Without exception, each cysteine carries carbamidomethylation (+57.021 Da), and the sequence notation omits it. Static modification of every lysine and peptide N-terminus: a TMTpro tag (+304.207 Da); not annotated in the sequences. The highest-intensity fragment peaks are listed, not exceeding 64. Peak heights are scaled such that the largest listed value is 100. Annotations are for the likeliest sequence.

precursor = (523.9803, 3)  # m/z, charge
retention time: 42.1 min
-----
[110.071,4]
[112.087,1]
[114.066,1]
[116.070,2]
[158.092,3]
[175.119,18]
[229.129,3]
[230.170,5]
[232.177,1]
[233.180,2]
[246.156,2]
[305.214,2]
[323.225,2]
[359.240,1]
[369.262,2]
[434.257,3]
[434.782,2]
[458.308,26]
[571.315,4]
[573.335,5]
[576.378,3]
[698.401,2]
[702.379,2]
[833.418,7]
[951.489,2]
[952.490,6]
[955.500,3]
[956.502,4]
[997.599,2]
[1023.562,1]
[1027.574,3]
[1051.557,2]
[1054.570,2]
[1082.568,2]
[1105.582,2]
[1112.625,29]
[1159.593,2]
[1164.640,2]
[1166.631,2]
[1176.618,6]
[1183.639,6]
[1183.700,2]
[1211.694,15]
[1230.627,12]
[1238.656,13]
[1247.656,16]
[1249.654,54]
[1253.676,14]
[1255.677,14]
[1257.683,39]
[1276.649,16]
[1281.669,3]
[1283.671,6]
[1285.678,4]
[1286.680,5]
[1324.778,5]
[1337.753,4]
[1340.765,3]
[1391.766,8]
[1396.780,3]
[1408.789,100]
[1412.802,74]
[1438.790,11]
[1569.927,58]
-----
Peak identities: 175.119 y1 +R; 246.156 y2 +A; 359.240 y3 +I; 458.308 y4 +V; 573.335 y5 +D; 702.379 y6 +E; 833.418 y7 +M; 369.262 b1++ +K; 434.782 b2++ +M; 997.599 b3 +E; 1112.625 b4 +D; 1211.694 b5 +V; 1324.778 b6 +I; 158.092 y1-NH3; 229.129 y2-NH3; 1183.700 a5; 1569.927 precursor; 112.087 R-NH3 immonium; 305.214 intact tag
Best match: KMEDVIAR
Estimated probability: 0.99
Modified residues: only the fixed ones; Chemical formula: C56[13C]14H122N14[15N]4O19S; Calculated mass: 1568.9205 Da; Mass error: -0.9 ppm; Intensity explained: 28%; Cleavages seen: 7 of 7; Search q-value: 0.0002; Protein: Regulator of G-protein signaling 7 (Rgs7, P49803); Position in protein: 26-33; Observed mass: 1568.919 Da

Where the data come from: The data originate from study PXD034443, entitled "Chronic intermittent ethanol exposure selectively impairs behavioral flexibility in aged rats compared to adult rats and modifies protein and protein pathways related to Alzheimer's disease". Organism: Rattus norvegicus. Conditions of this sample: material: hippocampus; time: aged (70 weeks old at start); tmt mix: ethanol gavage and water gavage rats; fraction: 6. Protein cleavage by trypsin. Instrument | Q Exactive HF.